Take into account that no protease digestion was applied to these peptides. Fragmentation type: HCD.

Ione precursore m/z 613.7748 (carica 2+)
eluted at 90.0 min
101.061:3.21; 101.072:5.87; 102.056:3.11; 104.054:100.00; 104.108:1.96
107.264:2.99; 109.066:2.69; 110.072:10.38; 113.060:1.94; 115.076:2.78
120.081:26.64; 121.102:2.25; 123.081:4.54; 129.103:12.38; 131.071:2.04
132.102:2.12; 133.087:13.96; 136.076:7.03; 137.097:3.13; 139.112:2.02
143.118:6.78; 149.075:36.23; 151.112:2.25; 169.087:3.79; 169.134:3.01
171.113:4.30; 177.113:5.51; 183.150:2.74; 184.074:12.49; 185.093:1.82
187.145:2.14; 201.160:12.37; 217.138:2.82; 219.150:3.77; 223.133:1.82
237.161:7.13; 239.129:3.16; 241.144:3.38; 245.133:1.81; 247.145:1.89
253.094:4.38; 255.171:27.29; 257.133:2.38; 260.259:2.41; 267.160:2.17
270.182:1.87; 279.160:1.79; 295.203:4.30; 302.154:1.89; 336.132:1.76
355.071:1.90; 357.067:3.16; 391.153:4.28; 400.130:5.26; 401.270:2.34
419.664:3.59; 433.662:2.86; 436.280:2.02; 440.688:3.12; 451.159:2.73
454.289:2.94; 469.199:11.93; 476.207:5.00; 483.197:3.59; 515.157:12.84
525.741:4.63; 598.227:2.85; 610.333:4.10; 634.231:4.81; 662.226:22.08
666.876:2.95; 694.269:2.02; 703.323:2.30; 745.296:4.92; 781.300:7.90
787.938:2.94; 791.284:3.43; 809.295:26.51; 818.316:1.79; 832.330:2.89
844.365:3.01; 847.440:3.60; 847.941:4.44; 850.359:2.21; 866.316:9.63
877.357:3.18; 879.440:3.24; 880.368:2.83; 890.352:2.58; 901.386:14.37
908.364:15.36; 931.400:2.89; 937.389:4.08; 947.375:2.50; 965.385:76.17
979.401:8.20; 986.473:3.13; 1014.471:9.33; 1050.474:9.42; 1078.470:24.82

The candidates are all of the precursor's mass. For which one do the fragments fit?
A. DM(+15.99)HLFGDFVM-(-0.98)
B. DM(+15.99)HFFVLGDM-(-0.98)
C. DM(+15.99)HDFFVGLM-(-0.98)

Option: C; peptide: DM(+15.99)HDFFVGLM-(-0.98).

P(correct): 98%
Assignments: imm. M at 104.05, imm. H at 110.07, imm. F at 120.08, internal GL-CO at 143.12, y1 at 149.08, internal GL at 171.11, internal FV-CO at 219.15, internal FV at 247.15, internal HD at 253.09, internal VGL at 270.18, b3-CH4SO at 336.13, b3 at 400.13, b4-CH4SO at 451.16, b8++ at 483.20, b4 at 515.16, b5-CH4SO at 598.23, a5 at 634.23, b5 at 662.23, b6-CH4SO at 745.30, a6 at 781.30, b6-H2O at 791.28, b6 at 809.30, b7-CH4SO at 844.37, a7 at 880.37, b7-H2O at 890.35, b8-CH4SO at 901.39, b7 at 908.36, a8 at 937.39, b8-H2O at 947.38, b8 at 965.39, b9-CH4SO at 1014.47, a9 at 1050.47, b9 at 1078.47